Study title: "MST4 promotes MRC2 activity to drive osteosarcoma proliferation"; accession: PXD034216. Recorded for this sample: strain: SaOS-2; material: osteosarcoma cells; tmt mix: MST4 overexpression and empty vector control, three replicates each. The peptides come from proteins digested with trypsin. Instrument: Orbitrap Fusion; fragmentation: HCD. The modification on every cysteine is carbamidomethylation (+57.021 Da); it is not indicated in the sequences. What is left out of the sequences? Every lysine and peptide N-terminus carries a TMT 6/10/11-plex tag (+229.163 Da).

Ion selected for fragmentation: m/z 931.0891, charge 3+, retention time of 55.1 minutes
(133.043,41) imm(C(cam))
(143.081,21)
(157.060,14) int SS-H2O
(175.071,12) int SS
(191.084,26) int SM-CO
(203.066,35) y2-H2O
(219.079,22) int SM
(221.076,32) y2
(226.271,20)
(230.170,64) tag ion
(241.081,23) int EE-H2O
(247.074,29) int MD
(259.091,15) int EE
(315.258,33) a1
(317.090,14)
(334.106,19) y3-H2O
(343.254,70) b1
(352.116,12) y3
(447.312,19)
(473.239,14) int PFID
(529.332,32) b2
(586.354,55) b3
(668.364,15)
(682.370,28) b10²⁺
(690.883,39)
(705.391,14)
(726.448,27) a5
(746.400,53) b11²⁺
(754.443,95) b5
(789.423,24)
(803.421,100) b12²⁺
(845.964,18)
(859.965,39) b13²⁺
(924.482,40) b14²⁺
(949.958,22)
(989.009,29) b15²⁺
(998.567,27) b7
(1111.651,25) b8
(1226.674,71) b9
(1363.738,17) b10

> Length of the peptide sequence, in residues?
The peptide is 22 residues long.

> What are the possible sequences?
IWGPAPFIDHQNIEEECSSMDS [secure]

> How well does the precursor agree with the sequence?
From the calculated m/z, 931.0896, an error of -0.5 ppm follows.

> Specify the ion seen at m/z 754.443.
The peak at m/z 754.443 is assigned to b5, which represents the first 5 residues (IWGPA), charge 1+.